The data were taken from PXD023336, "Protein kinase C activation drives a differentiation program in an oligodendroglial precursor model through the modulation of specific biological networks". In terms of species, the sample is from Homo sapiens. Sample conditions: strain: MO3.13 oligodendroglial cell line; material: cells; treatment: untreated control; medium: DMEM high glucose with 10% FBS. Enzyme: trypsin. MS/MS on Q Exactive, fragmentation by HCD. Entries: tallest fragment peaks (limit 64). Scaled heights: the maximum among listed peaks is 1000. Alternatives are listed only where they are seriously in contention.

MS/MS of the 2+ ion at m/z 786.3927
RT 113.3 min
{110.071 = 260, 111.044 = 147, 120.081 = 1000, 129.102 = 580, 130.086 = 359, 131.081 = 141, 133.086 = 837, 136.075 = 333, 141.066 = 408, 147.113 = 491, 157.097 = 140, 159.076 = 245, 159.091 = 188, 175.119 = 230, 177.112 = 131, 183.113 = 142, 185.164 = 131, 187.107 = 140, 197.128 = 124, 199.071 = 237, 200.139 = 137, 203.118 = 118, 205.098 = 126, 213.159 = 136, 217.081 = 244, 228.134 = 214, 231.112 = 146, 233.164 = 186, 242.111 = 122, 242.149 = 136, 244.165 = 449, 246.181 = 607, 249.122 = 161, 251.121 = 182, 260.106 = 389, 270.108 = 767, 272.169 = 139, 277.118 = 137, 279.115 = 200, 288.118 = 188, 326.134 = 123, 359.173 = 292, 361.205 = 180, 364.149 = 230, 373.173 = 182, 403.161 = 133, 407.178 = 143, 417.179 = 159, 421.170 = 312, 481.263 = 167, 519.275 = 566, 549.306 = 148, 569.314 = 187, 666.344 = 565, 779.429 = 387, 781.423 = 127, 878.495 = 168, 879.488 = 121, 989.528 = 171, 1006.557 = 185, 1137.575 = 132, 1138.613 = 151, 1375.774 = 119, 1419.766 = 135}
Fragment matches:
immonium F: 120.08
y(1)-H2O: 129.10
y(1)-NH3: 130.09
a(2): 131.08
b(2)-H2O: 141.07
y(1): 147.11
b(2): 159.08
internal-VI-CO: 185.16
internal-SE-H2O: 199.07
internal-QV-CO: 200.14
internal-FG: 205.10
internal-VI: 213.16
internal-SE: 217.08
internal-QV: 228.13
y(2): 246.18
internal-EF-CO: 249.12
internal-FM-CO: 251.12
internal-MQ: 260.11
b(3)-H2O: 270.11
internal-EF: 277.12
internal-FM: 279.12
b(3): 288.12
internal-MQV: 359.17
y(3): 361.21
internal-SEF: 364.15
internal-GTDV: 373.17
b(4)-H2O: 417.18
internal-FGTD: 421.17
y(5): 519.28
y(6): 666.34
y(7): 779.43
y(8): 878.50
y(9)-NH3: 989.53
y(9): 1006.56
Proposed peptides:
1. ASEFMQVIFGTDVK - very high, 99%
Mods: none; Elemental formula: C71H110N16O22S; Calculated mass: 1570.7701 Da; Precursor error: +0.5 ppm; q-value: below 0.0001; Taxon: Homo sapiens; Measured neutral mass: 1570.771 Da